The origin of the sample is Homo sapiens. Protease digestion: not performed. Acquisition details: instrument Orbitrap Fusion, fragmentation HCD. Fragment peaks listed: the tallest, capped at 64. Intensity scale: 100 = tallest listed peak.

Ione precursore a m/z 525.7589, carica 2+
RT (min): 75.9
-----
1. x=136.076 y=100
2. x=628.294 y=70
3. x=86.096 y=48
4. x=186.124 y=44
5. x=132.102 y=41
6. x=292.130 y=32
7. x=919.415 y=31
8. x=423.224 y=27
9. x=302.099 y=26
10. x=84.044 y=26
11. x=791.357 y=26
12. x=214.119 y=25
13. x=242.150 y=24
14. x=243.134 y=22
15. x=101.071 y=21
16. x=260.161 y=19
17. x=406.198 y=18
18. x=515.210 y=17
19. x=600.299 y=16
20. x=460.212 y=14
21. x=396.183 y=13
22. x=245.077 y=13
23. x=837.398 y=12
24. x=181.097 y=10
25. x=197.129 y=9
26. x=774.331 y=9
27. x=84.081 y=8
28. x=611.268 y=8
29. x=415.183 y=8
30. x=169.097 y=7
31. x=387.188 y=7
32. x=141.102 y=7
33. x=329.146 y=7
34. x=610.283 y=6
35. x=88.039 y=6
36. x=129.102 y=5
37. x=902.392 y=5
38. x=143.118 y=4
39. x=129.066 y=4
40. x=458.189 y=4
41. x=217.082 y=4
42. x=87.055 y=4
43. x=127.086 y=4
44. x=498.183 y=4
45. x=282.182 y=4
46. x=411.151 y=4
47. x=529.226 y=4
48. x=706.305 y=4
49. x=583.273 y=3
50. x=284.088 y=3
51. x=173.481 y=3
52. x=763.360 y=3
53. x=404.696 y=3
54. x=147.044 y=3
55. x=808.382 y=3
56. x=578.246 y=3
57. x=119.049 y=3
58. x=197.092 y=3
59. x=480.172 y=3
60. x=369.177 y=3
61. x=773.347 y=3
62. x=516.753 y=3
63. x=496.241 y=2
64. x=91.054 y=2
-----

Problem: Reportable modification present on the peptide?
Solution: No modification to report.

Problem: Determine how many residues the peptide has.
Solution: 9 residues in total.

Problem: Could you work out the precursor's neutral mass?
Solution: 1049.503 Da. Working: subtract the proton mass 1.00728 from the m/z, then multiply by 2.

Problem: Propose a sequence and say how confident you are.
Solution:
1. NVDEGIYQL: near certain

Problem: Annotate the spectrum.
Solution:
132.102	y1+
260.161	y2+
423.224	y3+
837.398	y7+
214.119	b2+
329.146	b3+
458.189	b4+
515.210	b5+
628.294	b6+
791.357	b7+
919.415	b8+
242.150	y2-H2O+
243.134	y2-NH3+
406.198	y3-NH3+
197.092	b2-NH3+
498.183	b5-NH3+
610.283	b6-H2O+
611.268	b6-NH3+
773.347	b7-H2O+
774.331	b7-NH3+
902.392	b8-NH3+
87.055	a1+
186.124	a2+
600.299	a6+
763.360	a7+
516.753	precursor-H2O++
217.082	internal DE-CO
245.077	internal DE
284.088	internal DEG-H2O
292.130	internal YQ
302.099	internal DEG
415.183	internal DEGI
84.044	immonium E-H2O
86.096	immonium L/I
88.039	immonium D
101.071	immonium Q
136.076	immonium Y

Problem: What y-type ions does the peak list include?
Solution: y1, y2, y3 and y7.

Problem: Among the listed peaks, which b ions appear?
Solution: b2, b3, b4, b5, b6, b7 and b8.